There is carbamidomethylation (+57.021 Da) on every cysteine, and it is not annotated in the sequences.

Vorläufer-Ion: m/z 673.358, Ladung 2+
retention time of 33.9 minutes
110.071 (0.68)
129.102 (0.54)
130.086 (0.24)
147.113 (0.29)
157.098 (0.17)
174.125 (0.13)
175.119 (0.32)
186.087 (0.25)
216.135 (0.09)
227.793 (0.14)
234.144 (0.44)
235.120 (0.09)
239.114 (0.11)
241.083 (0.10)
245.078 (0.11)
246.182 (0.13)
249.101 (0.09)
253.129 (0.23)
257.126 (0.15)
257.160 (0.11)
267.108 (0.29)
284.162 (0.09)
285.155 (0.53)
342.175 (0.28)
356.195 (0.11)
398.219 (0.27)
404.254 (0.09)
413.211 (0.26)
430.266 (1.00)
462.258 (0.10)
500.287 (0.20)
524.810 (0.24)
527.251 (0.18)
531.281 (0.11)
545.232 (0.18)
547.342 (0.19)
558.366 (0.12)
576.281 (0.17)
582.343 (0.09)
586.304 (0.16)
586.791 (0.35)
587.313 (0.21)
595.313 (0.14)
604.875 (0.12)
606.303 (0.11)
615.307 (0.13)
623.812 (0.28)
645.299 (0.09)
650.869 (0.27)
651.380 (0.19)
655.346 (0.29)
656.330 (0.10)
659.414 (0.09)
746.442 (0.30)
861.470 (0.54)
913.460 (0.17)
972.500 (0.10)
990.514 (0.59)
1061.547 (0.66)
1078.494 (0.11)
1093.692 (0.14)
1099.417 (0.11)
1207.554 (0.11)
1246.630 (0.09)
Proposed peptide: VGQAEDSTKPVSK
Chance of being right: 0.90
Modified residues: none | Chemical formula: C56H96N16O22 | Calculated monoisotopic mass: 1344.6885 Da | Cleavages seen: 11 of 12 | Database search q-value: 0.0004 | Source protein: Nuclear pore complex protein Nup214 (Nup214, Q80U93) | Neutral mass: 1344.701 Da | Order not fixed by the main ion series: P10-V11
Fragment matches:
147.113  y1 +K
234.144  y2 +S
430.266  y4 +PV
558.366  y5 +K
659.414  y6 +T
746.442  y7 +S
861.470  y8 +D
990.514  y9 +E
1061.547  y10 +A
531.281  y10++
595.313  y11++ +Q
1246.630  y12 +G
623.812  y12++
157.098  b2 +VG
285.155  b3 +Q
356.195  b4 +A
130.086  y1-NH3
216.135  y2-H2O
972.500  y9-H2O
586.304  y11-H2O++
586.791  y11-NH3++
615.307  y12-NH3++
129.102  a2
257.160  a3
186.087  GQ internal
245.078  ED internal
257.126  GQA internal
284.162  PVS internal

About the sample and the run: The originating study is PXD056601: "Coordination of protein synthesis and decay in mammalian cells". The sample analysed here came from Mus musculus. Proteolysis: trypsin. The peptide ions were fragmented by HCD; the mass spectrometer was Orbitrap Exploris 480.